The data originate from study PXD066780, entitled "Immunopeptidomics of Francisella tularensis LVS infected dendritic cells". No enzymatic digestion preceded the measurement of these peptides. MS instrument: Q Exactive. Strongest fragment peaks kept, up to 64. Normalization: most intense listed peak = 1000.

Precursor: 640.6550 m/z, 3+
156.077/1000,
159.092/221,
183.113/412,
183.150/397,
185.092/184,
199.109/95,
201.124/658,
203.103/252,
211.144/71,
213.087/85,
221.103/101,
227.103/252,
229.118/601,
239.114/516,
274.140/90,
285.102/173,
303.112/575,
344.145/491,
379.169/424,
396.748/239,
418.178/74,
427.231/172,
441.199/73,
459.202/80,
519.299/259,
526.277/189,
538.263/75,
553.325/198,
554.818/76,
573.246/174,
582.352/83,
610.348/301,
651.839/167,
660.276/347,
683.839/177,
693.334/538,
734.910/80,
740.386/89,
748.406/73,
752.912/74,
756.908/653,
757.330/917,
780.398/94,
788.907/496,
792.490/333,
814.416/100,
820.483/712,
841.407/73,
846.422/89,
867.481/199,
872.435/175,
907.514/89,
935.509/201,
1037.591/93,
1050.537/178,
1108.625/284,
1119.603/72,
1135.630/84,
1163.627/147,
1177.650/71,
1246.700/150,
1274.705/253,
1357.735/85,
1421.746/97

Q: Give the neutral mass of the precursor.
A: First m/z − 1.00728, then × 3: 1918.943 Da.

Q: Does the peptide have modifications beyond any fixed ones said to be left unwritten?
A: Yes, it is modified: oxidation on M16.

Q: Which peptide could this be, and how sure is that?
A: LDDPIWRGPLPSNGVM(ox)H (0.99)

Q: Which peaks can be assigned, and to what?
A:
- 156.077: y(1)+
- 757.330: y(7)+
- 201.124: a(2)+
- 756.908: y(14)-CH4SO++
- 229.118: b(2)+
- 303.112: y(2)+
- 693.334: y(7)-CH4SO+
- 239.114: y(2)-CH4SO+
- 788.907: y(14)++
- 344.145: b(3)+
- 379.169: y(7)++
- 183.150: internal-PI-CO
- 660.276: y(6)+
- 610.348: internal-PIWRG
- 159.092: imm W
- 553.325: internal-PIWR
- 526.277: y(14)+++
- 185.092: internal-PS
- 1050.537: b(9)+
- 683.839: y(12)++
- 573.246: y(5)+
- 285.102: y(2)-H2O+
- 651.839: y(12)-CH4SO++
- 1163.627: b(10)+
- 814.416: y(15)-CH4SO++
- 780.398: y(14)-NH3++
- 740.386: y(13)++
- 846.422: y(15)++
- 213.087: internal-DP
- 1135.630: a(10)+
- 459.202: y(4)+
- 418.178: internal-NGVM(ox)
- 441.199: b(4)+
- 211.144: internal-PI